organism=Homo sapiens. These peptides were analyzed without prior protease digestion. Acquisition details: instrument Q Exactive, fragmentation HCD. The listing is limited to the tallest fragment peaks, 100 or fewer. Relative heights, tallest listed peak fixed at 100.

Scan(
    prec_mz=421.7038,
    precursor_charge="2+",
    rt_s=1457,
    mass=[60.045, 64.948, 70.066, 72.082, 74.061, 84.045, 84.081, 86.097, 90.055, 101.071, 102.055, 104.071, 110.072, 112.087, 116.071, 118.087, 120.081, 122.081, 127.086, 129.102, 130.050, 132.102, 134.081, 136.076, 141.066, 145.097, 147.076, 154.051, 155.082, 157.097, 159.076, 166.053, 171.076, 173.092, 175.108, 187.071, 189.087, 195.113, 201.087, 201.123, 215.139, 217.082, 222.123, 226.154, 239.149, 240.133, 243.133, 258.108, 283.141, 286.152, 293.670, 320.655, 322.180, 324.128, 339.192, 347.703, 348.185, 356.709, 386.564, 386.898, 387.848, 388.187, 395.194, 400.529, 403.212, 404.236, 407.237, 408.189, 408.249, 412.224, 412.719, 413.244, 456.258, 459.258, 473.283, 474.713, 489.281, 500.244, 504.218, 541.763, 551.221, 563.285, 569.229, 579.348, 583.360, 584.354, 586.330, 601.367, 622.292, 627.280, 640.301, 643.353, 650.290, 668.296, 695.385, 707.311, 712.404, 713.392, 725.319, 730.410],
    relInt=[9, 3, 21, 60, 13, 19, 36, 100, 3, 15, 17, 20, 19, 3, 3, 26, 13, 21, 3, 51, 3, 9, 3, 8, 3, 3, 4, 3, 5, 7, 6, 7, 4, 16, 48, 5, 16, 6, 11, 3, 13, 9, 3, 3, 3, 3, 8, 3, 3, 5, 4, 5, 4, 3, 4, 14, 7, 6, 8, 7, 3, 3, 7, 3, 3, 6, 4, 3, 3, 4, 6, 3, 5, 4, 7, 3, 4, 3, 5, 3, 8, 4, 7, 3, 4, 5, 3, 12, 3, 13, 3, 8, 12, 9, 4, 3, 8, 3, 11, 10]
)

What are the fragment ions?
118.087 → y(1) +V
175.108 → y(2) +G
187.071 → b(2) +GE
324.128 → b(3) +H
569.229 → b(6) +SGT
668.296 → b(7) +V
725.319 → b(8) +G
157.097 → y(2)-H2O
551.221 → b(6)-H2O
650.290 → b(7)-H2O
707.311 → b(8)-H2O
159.076 → a(2)
640.301 → a(7)
60.045 → S immonium
72.082 → V immonium
74.061 → T immonium
84.045 → E-H2O immonium
102.055 → E immonium
110.072 → H immonium

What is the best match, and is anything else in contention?
GEHSGTVGV
Reliability: very strong, 99%

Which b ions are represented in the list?
b2, b3, b6, b7 and b8.

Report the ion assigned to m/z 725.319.
m/z 725.319 = b(8); the first 8 residues (GEHSGTVG), charge 1+.

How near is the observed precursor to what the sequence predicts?
The theoretical m/z is 421.7038, which gives an error of +0.1 ppm.

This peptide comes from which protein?
Histone-lysine N-methyltransferase KMT5B (KMT5B, Q4FZB7), residues 653 to 661.